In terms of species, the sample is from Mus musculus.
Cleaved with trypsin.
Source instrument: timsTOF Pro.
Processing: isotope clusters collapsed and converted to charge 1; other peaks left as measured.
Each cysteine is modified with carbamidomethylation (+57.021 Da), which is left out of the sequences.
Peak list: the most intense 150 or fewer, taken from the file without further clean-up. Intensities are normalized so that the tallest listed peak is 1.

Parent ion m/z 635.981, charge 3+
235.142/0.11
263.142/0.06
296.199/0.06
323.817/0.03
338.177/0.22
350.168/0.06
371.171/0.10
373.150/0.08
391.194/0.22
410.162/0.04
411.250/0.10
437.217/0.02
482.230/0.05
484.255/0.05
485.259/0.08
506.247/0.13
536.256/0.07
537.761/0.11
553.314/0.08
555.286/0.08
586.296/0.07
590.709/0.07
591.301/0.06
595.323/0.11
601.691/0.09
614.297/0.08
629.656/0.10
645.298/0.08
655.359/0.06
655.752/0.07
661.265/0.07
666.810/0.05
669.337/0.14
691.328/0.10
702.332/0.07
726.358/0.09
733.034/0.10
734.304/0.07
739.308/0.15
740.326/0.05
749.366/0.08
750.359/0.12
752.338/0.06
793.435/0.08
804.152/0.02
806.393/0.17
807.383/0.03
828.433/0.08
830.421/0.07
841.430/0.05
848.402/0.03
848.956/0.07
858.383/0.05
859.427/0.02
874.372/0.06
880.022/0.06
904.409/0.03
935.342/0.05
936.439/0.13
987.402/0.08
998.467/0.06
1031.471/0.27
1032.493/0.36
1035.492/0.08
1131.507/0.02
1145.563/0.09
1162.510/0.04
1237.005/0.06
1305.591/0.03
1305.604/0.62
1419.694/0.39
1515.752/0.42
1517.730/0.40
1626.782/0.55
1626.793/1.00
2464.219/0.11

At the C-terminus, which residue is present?
Lysine, written K.

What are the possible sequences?
YVQPICLPEHNFNFK
Confidence in the match: firm

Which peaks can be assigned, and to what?
235.142 -> a2, 263.142 -> b2, 391.194 -> b3, 484.255 -> internal PICL, 555.286 -> y4, 669.337 -> y5, 749.366 -> y12-H2O²⁺, 806.393 -> y6, 1032.493 -> y8, 1145.563 -> y9, 1305.604 -> y10, 1515.752 -> y12, 1626.782 -> y13-NH3

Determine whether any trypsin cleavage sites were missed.
Missed sites: 0.

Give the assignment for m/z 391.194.
You are looking at b3 at m/z 391.194, which corresponds to the first 3 residues (YVQ), charge 1+.

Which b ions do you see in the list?
b2 and b3.

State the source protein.
Inactive serine protease 45 (Prss45, Q8K4I7), residues 153 to 167.